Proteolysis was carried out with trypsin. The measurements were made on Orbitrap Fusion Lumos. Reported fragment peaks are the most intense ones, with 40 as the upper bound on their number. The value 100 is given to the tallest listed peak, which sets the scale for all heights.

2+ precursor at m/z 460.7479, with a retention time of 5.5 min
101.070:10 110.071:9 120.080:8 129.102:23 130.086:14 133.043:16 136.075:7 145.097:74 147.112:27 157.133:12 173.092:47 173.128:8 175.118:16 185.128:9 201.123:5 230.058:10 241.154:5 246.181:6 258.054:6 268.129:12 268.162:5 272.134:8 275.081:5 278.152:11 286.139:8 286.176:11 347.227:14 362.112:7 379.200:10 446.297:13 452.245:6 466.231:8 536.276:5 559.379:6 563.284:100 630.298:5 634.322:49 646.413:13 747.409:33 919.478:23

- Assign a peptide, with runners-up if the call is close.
  C[Carbamidomethyl]NSIVTVK
Posterior probability: 99%

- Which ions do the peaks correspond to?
    129.10 y1-H2O+
  130.09 y1-NH3+
  133.04 a1+
  147.11 y1+
  246.18 y2+
  258.05 b2-NH3+
  275.08 b2+
  347.23 y3+
  362.11 b3+
  446.30 y4+
  559.38 y5+
  646.41 y6+

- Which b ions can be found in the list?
  b2 and b3.

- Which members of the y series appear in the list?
  y1, y2, y3, y4, y5 and y6.

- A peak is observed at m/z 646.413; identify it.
  m/z 646.413 corresponds to y6+, i.e. the last 6 residues (SIVTVK), charge 1+.

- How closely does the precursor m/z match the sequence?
  Taking 460.7471 as the calculated m/z, the error equals +1.7 ppm.